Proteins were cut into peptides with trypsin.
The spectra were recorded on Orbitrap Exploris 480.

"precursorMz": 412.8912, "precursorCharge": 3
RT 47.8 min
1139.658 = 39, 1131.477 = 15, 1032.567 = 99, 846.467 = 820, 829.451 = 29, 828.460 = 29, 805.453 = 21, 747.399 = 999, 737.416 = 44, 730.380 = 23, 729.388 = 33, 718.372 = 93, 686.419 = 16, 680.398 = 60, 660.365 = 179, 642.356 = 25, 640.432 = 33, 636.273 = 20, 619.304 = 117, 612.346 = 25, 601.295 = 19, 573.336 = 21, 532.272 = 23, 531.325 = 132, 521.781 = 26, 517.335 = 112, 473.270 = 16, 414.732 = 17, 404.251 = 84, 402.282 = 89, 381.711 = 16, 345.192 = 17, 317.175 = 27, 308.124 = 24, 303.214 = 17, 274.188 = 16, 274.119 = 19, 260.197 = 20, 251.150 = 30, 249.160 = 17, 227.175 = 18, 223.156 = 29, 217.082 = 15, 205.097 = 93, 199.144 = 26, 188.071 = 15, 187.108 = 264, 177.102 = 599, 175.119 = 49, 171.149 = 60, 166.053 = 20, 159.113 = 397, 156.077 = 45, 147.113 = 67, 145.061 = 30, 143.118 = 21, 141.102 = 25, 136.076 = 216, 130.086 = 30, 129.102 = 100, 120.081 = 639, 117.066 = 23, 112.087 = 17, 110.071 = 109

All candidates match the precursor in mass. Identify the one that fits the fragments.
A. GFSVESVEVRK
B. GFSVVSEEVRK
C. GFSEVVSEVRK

Answer B: GFSVVSEEVRK.

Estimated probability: 99%
Annotated peaks:
- y(1), 147.11
- y(2), 303.21
- y(3), 402.28
- y(4), 531.33
- y(5), 660.37
- y(6), 747.40
- y(7), 846.47
- y(8)^2+, 473.27
- y(9), 1032.57
- b(2), 205.10
- y(1)-H2O, 129.10
- y(1)-NH3, 130.09
- y(5)-H2O, 642.36
- y(6)-H2O, 729.39
- y(7)-H2O, 828.46
- y(7)-H2O^2+, 414.73
- b(3)-H2O, 274.12
- a(2), 177.10
- int. SV-CO, 159.11
- int. VV-CO, 171.15
- int. SV, 187.11
- int. VV, 199.14
- int. SE, 217.08
- imm. R-NH3, 112.09
- imm. F, 120.08